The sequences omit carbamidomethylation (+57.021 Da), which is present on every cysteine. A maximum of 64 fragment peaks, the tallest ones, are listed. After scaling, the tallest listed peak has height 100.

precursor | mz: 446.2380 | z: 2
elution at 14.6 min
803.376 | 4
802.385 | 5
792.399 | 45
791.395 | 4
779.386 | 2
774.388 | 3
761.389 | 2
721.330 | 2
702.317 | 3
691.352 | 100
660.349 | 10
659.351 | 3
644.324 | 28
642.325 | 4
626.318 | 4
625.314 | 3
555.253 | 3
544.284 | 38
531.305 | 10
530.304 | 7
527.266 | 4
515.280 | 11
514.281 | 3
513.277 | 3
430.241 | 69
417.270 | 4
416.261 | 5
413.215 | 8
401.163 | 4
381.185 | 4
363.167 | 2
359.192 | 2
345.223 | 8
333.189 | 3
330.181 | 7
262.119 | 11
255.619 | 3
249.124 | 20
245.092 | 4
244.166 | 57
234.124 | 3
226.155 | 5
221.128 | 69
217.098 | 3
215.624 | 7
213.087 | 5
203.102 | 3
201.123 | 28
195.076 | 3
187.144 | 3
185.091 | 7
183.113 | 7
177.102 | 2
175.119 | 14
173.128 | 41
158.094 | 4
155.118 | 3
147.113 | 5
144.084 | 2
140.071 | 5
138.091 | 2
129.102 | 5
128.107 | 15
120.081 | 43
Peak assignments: y1 +R 175.119, y3 +GT 333.189, y4 +P 430.241, y4++ 215.624, y5 +N 544.284, y6 +F 691.352, y7 +T 792.399, b2 +VT 201.123, y1-NH3 158.094, y4-NH3 413.215, y7-H2O 774.388, b2-H2O 183.113, b3-H2O 330.181, a2 173.128, TF-CO internal 221.128, FN-CO internal 234.124, TF internal 249.124, FN internal 262.119, TFN internal 363.167, imm F 120.081
Shortlist:
1. VTFNPGTR	secure
Modifications: none; Theoretical neutral mass: 890.4610 Da; Error: +0.5 ppm; Matched intensity: 65%; Protein: T-cell surface glycoprotein CD4 (Cd4, P05540); Location: 127-134; Measured neutral mass: 890.461 Da; Stretches of unproven order: G6-T7

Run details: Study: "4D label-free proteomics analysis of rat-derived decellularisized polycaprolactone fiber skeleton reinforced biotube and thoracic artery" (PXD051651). Sample source (organism): Rattus norvegicus. Digestion protease: trypsin. The fragmentation method was HCD, and the measurements were made on Orbitrap Fusion.